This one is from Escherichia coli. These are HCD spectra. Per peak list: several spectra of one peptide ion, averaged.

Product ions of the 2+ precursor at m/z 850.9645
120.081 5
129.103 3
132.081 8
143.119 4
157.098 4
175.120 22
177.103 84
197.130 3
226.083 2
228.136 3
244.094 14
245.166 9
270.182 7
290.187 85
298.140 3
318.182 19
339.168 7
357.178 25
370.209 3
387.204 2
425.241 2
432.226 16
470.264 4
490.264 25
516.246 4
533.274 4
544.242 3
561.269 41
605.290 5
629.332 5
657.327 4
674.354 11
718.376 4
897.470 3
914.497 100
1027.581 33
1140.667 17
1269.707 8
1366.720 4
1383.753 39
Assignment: (+57.02)-FINELLPVIDSLDR 0.99
Modifications: carbamidomethylation on the N-terminus
Chemical formula: C77H125N19O24
Calculated monoisotopic mass: 1699.9145 Da
Taxon: Escherichia coli
Order taken from the database: F1-I2, P7-V8, S11-D13
Fragment assignments: 120.081 immonium F, 175.120 y1, 177.103 a1, 197.130 int. PV, 226.083 int. NE-H2O, 228.136 int. IN, 244.094 int. NE, 290.187 a2, 318.182 b2, 339.168 int. INE-H2O, 357.178 int. INE, 425.241 int. PVID, 432.226 b3, 470.264 int. INEL, 490.264 y4, 533.274 a4, 544.242 b4-NH3, 561.269 b4, 605.290 y5, 657.327 b5-NH3, 674.354 b5, 718.376 y6, 897.470 y8-NH3, 914.497 y8, 1027.581 y9, 1140.667 y10, 1269.707 y11, 1366.720 y12-NH3, 1383.753 y12